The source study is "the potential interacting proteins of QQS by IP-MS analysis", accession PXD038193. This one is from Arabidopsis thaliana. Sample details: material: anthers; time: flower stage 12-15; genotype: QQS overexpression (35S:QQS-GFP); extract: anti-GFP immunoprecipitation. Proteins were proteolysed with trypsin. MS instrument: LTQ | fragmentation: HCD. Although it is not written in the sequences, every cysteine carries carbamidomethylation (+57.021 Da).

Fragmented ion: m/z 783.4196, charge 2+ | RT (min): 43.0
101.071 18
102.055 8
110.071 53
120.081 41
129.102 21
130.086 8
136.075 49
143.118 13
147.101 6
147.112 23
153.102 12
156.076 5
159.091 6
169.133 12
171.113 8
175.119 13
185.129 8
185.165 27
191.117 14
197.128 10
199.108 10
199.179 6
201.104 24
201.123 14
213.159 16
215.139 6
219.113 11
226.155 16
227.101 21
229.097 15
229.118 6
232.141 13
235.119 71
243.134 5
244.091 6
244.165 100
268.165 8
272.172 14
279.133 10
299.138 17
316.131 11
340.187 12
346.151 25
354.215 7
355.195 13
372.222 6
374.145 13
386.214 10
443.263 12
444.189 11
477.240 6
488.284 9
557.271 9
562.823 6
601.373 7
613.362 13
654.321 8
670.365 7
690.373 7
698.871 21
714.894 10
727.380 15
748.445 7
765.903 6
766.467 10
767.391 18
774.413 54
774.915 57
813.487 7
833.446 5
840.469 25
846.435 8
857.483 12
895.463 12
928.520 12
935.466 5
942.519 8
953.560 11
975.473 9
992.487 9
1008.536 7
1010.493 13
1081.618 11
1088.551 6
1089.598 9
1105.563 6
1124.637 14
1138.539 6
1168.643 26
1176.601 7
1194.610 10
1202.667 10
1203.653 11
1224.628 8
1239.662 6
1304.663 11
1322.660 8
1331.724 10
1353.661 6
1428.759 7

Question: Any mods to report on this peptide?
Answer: No, none to report.

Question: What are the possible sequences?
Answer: HPELFESLGIAQPK, probability 99%

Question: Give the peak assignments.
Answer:
101.071  imm(Q)
102.055  imm(E)
110.071  imm(H)
120.081  imm(F)
129.102  y1-H2O
130.086  y1-NH3
143.118  internal LG-CO
147.112  y1
171.113  internal LG
185.129  internal IA
199.108  internal PE-CO
201.123  internal SL
215.139  internal EL-CO
226.155  y2-H2O
227.101  internal PE
235.119  b2
243.134  internal EL
244.165  y2
340.187  internal PEL
346.151  b3-H2O
354.215  y3-H2O
355.195  y3-NH3
372.222  y3
443.263  y4
477.240  b4
613.362  y6
714.894  y13(2+)
774.413  prec-H2O(2+)
774.915  prec-NH3(2+)
813.487  y8
935.466  b8-H2O
942.519  y9
992.487  b9-H2O
1010.493  b9
1089.598  y10
1105.563  b10-H2O
1176.601  b11-H2O
1194.610  b11
1202.667  y11
1304.663  b12-H2O
1322.660  b12
1331.724  y12
1428.759  y13

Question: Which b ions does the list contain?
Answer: b2, b4, b9, b11 and b12.

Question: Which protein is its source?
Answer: 26S proteasome regulatory subunit 8 homolog A (RPT6A, Q9C5U3), residues 183 to 196; number of other genes with the same peptide: 2.